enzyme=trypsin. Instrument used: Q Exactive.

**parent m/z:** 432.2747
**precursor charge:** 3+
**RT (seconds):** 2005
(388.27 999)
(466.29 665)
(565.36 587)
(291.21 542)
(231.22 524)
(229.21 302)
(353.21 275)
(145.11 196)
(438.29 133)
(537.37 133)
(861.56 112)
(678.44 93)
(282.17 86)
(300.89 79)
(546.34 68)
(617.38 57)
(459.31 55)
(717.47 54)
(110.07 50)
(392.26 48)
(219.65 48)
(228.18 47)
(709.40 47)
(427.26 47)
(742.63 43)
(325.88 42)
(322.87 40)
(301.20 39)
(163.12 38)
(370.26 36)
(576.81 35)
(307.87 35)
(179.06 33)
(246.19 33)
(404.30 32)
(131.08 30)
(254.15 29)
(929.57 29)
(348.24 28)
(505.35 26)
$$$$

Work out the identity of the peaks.
291.21 (y1+ +K[iTRAQ4plex]); 388.27 (y2+ +P); 459.31 (y3+ +A); 546.34 (y4+ +S); 617.38 (y5+ +A); 282.17 (b1+ +[iTRAQ4plex]-H); 353.21 (b2+ +A); 466.29 (b3+ +L); 565.36 (b4+ +V); 678.44 (b5+ +I); 370.26 (y2-H2O+); 438.29 (a3+); 537.37 (a4+); 110.07 (imm(H)); 145.11 (cleaved tag)

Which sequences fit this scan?
[iTRAQ4plex]-HALVIASAPK[iTRAQ4plex], 99%

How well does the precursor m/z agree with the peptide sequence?
Compared with the calculated m/z (432.2744), the error amounts to +0.8 ppm.

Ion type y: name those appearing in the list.
y1, y2, y3, y4 and y5.

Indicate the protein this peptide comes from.
Homoserine O-succinyltransferase (metXS, A0A0I9QGZ7), residues 173 to 182; the same sequence is also encoded elsewhere (other genes: 2).